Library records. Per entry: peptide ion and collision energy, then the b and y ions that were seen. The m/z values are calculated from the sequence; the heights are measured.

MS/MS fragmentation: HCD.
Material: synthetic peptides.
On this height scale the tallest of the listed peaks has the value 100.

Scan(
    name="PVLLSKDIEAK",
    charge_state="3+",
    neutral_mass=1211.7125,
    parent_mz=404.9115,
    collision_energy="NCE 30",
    peaks=[(147.113, 47, "y1"), (197.128, 89, "b2"), (218.150, 100, "y2"), (230.642, 1, "y4^2"), (310.213, 60, "b3"), (347.193, 24, "y3"), (352.203, 10, "y6^2"), (377.229, 14, "b7^2"), (395.719, 25, "y7^2"), (423.297, 13, "b4"), (433.771, 2, "b8^2"), (452.261, 42, "y8^2"), (460.277, 39, "y4"), (508.803, 49, "y9^2"), (510.329, 6, "b5"), (558.337, 22, "y10^2"), (575.304, 80, "y5"), (703.398, 20, "y6"), (753.451, 9, "b7"), (790.430, 89, "y7"), (903.515, 43, "y8"), (1016.599, 5, "y9")]
)

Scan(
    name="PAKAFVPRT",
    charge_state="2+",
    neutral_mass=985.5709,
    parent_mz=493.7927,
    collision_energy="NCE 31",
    peaks=[(120.066, 64, "y1"), (169.097, 24, "b2"), (297.192, 21, "b3"), (368.229, 21, "b4"), (373.219, 18, "y3"), (409.748, 70, "y7^2"), (434.264, 4, "b8^2"), (445.266, 20, "y8^2"), (472.288, 16, "y4"), (515.298, 8, "b5"), (614.366, 7, "b6"), (619.356, 65, "y5"), (690.393, 100, "y6"), (818.488, 33, "y7"), (889.525, 19, "y8")]
)

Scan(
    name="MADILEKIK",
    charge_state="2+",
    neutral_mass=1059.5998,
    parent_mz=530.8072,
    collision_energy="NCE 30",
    peaks=[(147.113, 22, "y1"), (203.085, 51, "b2"), (260.197, 11, "y2"), (318.112, 66, "b3"), (388.292, 15, "y3"), (429.768, 17, "y7^2"), (431.196, 10, "b4"), (465.287, 32, "y8^2"), (517.334, 29, "y4"), (544.280, 2, "b5"), (630.419, 68, "y5"), (673.323, 4, "b6"), (743.503, 33, "y6"), (858.529, 100, "y7"), (914.502, 10, "b8"), (929.567, 70, "y8")]
)

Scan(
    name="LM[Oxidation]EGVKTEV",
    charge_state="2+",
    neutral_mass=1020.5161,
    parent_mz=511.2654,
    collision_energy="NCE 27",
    peaks=[(118.086, 16, "y1"), (247.129, 3, "y2"), (261.127, 39, "b2"), (348.177, 3, "y3"), (388.205, 2, "b7^2"), (390.169, 13, "b3"), (447.191, 3, "b4"), (452.726, 24, "b8^2"), (454.723, 34, "y8^2"), (476.271, 20, "y4"), (546.259, 12, "b5"), (575.340, 5, "y5"), (632.361, 34, "y6"), (674.354, 4, "b6"), (761.404, 100, "y7"), (775.402, 9, "b7"), (904.444, 19, "b8"), (908.439, 22, "y8")]
)

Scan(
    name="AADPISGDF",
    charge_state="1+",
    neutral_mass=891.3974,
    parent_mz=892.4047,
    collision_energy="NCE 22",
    peaks=[(258.108, 3, "b3"), (355.161, 18, "b4"), (425.167, 7, "y4"), (468.245, 55, "b5"), (538.251, 2, "y5"), (555.277, 40, "b6"), (612.299, 26, "b7"), (635.304, 100, "y6"), (727.326, 52, "b8"), (750.330, 31, "y7")]
)